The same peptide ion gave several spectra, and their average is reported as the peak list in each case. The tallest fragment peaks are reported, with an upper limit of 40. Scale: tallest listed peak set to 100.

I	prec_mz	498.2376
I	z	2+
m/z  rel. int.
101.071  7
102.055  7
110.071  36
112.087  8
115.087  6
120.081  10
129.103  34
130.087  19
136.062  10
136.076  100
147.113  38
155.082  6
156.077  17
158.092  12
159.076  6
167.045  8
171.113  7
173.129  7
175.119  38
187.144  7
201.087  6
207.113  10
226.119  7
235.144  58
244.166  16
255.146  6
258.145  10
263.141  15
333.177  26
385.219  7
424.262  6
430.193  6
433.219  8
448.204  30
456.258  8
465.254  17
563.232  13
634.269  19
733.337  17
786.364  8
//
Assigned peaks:
147.11,y1
333.18,y3
448.20,y4
563.23,y5
634.27,y6
733.34,y7
263.14,b2
129.10,y1-H2O
130.09,y1-NH3
258.15,y2-H2O
430.19,y4-H2O
235.14,a2
171.11,internal VA
102.06,imm(E)
136.08,imm(Y)
Suggested sequence: YVVADN(deam)GEK (confidence 0.99)
Molecular formula: C43H66N10O17
Intensity explained: 59%
From protein: Uncharacterized protein YiiQ (yiiQ, P32160)
Position in protein: 169-177
Species: Escherichia coli

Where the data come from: Material from Escherichia coli was analysed. The fragmentation method was HCD.